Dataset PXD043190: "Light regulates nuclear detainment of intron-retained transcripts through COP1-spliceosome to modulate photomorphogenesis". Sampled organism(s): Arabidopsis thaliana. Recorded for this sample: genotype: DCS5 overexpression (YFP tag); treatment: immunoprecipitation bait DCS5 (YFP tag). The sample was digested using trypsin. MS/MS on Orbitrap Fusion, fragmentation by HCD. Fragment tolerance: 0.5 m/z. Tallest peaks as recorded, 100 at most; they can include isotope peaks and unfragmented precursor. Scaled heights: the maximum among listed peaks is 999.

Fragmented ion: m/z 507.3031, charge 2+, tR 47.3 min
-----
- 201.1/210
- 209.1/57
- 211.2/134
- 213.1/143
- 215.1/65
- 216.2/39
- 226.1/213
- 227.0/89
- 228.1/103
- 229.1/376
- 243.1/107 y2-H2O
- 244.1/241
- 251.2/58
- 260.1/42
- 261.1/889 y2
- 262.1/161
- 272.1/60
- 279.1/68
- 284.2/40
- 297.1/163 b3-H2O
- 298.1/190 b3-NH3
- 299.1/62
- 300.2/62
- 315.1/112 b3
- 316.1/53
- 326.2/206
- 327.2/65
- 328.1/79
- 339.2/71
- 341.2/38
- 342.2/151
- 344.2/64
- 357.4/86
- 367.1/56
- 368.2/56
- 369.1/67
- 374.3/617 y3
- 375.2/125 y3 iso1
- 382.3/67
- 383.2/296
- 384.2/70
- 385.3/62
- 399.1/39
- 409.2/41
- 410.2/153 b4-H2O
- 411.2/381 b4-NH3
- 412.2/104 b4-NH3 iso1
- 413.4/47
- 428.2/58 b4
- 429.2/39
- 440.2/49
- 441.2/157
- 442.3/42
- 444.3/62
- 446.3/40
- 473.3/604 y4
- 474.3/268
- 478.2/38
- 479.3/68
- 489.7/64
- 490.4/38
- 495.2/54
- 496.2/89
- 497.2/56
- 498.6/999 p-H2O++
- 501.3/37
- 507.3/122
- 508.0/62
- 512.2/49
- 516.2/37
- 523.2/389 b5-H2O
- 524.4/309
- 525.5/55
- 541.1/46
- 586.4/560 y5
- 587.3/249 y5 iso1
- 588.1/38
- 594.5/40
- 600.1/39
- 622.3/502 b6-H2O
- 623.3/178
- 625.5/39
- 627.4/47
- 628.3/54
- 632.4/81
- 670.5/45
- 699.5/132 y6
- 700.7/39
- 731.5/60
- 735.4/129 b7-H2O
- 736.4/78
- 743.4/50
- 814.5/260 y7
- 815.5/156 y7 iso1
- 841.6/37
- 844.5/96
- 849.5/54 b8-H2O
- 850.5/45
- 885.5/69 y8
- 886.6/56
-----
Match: QADLLVINK (prob. 0.99)
Modifications: none
Formula: C45H80N12O14
Measured neutral mass: 1012.592 Da
Peptide ends: one end was not made by the enzyme
Order not shown by the fragments: N8-K9